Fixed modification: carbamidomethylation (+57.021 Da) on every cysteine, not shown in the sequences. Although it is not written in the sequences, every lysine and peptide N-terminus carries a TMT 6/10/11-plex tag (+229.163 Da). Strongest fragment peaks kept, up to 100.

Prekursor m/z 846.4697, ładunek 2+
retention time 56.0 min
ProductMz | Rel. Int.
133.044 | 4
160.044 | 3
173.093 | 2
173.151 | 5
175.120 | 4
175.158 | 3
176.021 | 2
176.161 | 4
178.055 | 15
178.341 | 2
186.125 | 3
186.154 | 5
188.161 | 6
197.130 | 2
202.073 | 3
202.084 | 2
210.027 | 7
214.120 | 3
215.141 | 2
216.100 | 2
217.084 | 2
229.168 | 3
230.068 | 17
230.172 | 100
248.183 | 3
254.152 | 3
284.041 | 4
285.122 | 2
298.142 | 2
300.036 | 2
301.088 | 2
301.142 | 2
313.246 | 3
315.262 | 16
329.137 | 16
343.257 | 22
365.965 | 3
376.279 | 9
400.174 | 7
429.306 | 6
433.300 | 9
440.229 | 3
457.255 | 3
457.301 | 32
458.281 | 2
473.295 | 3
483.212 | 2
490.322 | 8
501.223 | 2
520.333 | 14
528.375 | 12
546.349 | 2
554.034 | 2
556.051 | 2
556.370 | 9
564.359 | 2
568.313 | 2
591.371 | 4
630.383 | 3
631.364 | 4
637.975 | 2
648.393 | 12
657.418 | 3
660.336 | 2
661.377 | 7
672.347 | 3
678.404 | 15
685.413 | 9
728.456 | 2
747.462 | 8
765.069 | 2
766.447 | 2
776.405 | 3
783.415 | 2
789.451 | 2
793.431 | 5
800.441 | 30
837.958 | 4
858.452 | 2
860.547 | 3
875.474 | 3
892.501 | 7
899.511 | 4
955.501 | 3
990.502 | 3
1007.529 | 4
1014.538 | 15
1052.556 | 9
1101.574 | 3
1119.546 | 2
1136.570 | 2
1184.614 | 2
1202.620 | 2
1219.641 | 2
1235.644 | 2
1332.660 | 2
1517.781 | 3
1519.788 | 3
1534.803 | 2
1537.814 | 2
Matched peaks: cleaved tag 230.17 | b2 457.30 | b5 800.44 | b1 343.26 | a1 315.26 | y4 678.40 | b7 1014.54 | a3 528.38 | b4 685.41 | b3 556.37 | y2 490.32 | y4-NH3 661.38 | y6 892.50 | a2 429.31 | y5 793.43 | p-NH3++ 837.96 | b6 899.51 | y3 591.37 | y7 1007.53 | y6-NH3 875.47 | y5-NH3 776.41 | y2-NH3 473.30 | b8 1101.57 | a4 657.42 | y7-NH3 990.50 | y8 1136.57 | int STK 546.35 | y10-NH3 1332.66 | y8-NH3 1119.55 | y9 1235.64 | b5-NH3 783.42 | b9 1202.62 | b9-H2O 1184.61
Match: LNVEDVDSTKN (90%)
Mods: only the fixed ones
Calculated monoisotopic mass: 1690.9143 Da
Share of listed intensity explained: 56%
Source protein: Secretogranin-3 (SCG3, Q8WXD2)
Protein positions: 103-113
Protein's organism: Homo sapiens
Specificity: one end was not made by the enzyme

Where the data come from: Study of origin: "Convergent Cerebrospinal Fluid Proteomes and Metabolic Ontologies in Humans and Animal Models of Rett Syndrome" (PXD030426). The study covers Homo sapiens and Rattus norvegicus. Digest: trypsin. Precursors were fragmented using HCD; instrument: Orbitrap Fusion Lumos.